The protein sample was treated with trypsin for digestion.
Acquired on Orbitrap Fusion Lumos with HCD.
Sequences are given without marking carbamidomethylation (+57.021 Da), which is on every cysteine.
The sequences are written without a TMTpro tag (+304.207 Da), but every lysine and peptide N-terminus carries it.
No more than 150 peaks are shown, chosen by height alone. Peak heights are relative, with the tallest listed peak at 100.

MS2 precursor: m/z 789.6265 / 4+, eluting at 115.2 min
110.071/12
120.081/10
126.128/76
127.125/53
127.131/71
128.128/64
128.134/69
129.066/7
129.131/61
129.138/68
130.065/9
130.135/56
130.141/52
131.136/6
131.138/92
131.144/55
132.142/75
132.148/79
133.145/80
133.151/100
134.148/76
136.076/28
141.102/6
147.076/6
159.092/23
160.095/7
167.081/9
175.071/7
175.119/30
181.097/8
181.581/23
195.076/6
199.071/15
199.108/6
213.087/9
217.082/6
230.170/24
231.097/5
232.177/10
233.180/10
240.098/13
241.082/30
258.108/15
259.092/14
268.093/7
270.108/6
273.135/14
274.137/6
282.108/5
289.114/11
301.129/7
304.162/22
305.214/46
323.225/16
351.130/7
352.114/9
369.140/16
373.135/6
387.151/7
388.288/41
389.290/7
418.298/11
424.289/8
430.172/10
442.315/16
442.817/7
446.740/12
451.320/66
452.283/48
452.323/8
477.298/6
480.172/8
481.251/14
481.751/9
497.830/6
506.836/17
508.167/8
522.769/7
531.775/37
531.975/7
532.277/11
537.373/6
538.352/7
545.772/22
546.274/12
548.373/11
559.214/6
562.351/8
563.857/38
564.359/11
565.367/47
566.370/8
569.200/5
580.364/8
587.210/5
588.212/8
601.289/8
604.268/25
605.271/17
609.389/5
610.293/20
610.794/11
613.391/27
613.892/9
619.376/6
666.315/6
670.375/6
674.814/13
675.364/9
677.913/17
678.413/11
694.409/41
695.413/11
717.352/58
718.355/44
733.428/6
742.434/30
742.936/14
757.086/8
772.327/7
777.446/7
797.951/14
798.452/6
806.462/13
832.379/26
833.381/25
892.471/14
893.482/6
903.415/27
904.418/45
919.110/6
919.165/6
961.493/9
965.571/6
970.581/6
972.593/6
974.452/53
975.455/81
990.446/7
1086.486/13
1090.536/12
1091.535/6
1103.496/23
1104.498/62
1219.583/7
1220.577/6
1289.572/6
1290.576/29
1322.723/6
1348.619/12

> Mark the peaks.
imm. F 120.08 | reporter 126.13 | reporter 127.13 | reporter 127.13 | reporter 128.13 | reporter 128.13 | reporter 129.13 | reporter 129.14 | reporter 130.14 | reporter 130.14 | reporter 131.14 | reporter 131.14 | reporter 131.14 | reporter 132.14 | reporter 132.15 | reporter 133.15 | reporter 133.15 | reporter 134.15 | tag ion 305.21 | int(EEQ-H2O) 369.14 | int(EEQ) 387.15 | a1 424.29 | y2++ 442.32 | y2++ iso1 442.82 | y1 451.32 | b1 452.28 | y1 iso1 452.32 | y3-H2O++ 497.83 | y3++ 506.84 | a2 537.37 | y4++ 563.86 | y4++ iso1 564.36 | b2 565.37 | b2 iso1 566.37 | y5++ 613.39 | y5++ iso1 613.89 | y6++ 677.91 | y6++ iso1 678.41 | b3 694.41 | b3 iso1 695.41 | y7-H2O++ 733.43 | y7++ 742.43 | y7++ iso1 742.94 | b4-H3PO4 777.45 | y8-NH3++ 797.95 | y8-NH3++ iso1 798.45 | y8++ 806.46 | b5-H3PO4 892.47 | b5 990.45

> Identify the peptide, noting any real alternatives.
  FLET(+79.97)DS(+79.97)EEEQEEVNEKK (confidence 0.99)

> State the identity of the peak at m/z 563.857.
At m/z 563.857 the ion is y4++, which denotes the last 4 residues (NEKK), charge 2+.